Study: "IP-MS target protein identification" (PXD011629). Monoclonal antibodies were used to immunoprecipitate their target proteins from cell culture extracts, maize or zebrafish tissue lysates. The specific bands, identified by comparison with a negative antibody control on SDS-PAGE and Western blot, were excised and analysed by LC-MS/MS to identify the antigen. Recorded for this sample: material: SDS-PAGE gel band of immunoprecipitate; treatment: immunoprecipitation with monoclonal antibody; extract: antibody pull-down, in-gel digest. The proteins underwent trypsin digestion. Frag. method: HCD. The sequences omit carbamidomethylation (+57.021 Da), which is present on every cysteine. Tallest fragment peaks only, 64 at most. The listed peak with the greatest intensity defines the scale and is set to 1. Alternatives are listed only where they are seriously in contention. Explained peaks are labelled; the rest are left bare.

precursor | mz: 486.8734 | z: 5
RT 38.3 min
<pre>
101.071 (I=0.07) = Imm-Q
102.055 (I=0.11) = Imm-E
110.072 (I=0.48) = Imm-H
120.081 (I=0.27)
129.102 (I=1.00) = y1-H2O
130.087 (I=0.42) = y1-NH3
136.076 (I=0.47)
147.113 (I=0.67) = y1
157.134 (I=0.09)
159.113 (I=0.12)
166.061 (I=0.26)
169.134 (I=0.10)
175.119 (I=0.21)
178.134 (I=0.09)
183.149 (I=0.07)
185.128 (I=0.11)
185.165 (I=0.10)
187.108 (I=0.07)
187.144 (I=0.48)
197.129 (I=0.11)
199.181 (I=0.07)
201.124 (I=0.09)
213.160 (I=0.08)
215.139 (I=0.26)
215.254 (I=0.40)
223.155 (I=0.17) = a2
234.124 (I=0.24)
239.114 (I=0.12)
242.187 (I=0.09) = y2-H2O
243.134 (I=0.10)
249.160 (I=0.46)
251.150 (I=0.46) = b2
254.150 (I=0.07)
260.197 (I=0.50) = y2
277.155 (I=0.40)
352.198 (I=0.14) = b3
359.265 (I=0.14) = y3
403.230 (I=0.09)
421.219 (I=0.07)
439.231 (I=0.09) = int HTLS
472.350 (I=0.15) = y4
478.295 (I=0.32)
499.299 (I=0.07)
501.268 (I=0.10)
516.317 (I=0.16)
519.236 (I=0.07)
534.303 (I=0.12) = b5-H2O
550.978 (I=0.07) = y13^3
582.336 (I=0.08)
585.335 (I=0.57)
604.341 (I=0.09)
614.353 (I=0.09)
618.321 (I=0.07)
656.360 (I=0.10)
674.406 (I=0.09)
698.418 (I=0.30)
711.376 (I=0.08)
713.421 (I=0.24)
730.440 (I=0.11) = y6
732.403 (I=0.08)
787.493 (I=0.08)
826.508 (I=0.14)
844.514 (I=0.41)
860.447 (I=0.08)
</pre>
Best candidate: LHTLSVEHQREELKEELVLK
Chance of being right: 90%
Modifications: none | Calculated mass: 2429.3278 Da | Share of listed intensity explained: 37% | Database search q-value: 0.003 | Source protein: Transport and Golgi organization protein 1 homolog (MIA3, Q5JRA6) | Taxon: Homo sapiens | Precursor neutral mass: 2429.331 Da